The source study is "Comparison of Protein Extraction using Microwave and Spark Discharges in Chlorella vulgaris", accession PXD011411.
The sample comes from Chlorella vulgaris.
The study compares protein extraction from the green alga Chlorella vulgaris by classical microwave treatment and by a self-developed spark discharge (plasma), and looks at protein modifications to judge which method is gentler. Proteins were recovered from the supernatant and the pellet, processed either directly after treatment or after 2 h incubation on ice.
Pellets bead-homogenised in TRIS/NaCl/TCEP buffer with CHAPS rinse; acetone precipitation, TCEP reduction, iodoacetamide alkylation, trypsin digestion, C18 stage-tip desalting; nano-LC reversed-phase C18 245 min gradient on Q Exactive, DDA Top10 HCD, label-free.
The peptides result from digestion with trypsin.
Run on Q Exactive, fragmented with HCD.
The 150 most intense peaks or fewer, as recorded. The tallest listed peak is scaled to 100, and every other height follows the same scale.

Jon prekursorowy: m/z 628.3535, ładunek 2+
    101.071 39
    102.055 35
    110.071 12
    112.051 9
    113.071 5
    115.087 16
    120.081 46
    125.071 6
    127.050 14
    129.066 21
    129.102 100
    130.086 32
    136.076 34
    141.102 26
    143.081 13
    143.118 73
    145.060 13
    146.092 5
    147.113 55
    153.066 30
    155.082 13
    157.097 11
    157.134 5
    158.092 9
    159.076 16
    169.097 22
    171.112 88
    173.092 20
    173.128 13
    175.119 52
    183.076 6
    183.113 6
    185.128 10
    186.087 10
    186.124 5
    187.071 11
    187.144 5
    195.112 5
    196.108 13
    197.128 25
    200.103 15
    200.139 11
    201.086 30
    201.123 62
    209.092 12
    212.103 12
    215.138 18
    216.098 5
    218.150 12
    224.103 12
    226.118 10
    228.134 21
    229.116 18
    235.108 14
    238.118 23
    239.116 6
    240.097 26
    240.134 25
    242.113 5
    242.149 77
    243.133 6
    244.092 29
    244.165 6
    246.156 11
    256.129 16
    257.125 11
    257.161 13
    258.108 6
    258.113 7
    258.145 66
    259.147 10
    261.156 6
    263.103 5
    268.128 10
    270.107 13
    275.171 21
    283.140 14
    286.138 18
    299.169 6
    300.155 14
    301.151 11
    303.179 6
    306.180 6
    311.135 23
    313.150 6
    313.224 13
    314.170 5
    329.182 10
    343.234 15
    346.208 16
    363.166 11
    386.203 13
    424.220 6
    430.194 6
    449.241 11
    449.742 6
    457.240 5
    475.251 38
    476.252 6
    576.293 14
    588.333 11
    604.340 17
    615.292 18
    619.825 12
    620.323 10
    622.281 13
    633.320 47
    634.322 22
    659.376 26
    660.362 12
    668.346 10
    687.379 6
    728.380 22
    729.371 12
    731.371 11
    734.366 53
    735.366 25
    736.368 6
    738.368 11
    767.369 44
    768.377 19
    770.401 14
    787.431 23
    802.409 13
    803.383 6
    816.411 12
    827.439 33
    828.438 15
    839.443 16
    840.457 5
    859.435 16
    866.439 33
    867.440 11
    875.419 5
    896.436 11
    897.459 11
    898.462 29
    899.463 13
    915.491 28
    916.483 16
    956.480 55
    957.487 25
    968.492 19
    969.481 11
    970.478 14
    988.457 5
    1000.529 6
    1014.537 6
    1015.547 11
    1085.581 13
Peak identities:
* 101.07 = immonium Q
* 102.06 = immonium E
* 129.10 = y1-H2O
* 130.09 = y1-NH3
* 143.12 = a2
* 147.11 = y1
* 171.11 = b2
* 200.14 = y2-H2O
* 201.12 = y2-NH3
* 218.15 = y2
* 242.15 = b3
* 299.17 = internal AVQ
* 314.17 = internal ALE
* 329.18 = y3-NH3
* 346.21 = y3
* 449.24 = y8-H2O++
* 449.74 = y8-H2O++ isotope
* 457.24 = y4-H2O
* 475.25 = y4
* 476.25 = y4 isotope
* 588.33 = y5
* 659.38 = y6
* 770.40 = y7-NH3
* 787.43 = y7
* 898.46 = y8-NH3
* 899.46 = y8-NH3 isotope
* 915.49 = y8
Putative peptide: VAAVQQALEQAK
Est. probability: 0.99
Modifications: none
Formula: C54H94N16O18
Calculated monoisotopic mass: 1254.6932 Da
Error: -0.6 ppm
Explained intensity: 30%
Bonds covered: 10 of 11
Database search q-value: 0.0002
Species: Chlorella vulgaris
Precursor neutral mass: 1254.692 Da